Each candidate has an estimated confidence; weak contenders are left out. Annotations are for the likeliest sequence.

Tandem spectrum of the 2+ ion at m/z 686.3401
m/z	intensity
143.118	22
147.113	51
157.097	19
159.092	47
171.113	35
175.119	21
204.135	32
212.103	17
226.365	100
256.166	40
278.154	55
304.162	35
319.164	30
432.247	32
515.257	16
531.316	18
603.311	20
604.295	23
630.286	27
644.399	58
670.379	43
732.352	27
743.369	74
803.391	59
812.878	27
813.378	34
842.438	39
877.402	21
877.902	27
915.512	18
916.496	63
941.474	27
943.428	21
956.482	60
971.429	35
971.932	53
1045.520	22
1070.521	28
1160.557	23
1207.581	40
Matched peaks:
ion	m/z
y1 +R	175.119
y4 +DQP	515.257
y5 +D	630.286
y6 +L	743.369
y7 +V	842.438
y8 +N	956.482
b3-18	212.103
immonium W	159.092
Ranked matches: {"GATWNVLDDQPR": "99%"}
Mods: none | Formula: C59H90N18O20 | Explained intensity: 21% | Bond coverage: 6 of 11 | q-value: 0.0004 | Protein's organism: Homo sapiens
Likely also present: NPDELAEALDER/2 at m/z 686.32, with y2 304.162, y5 603.311, y6 732.352, y7 803.391, y9 1045.520

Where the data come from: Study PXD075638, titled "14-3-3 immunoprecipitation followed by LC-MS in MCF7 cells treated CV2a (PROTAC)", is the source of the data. organism=Homo sapiens. Recorded for this sample: strain: MCF7; material: cells; extract: pan-14-3-3 immunoprecipitation. The sample was digested using trypsin. The instrument was Orbitrap Exploris 480, and the fragmentation method was HCD.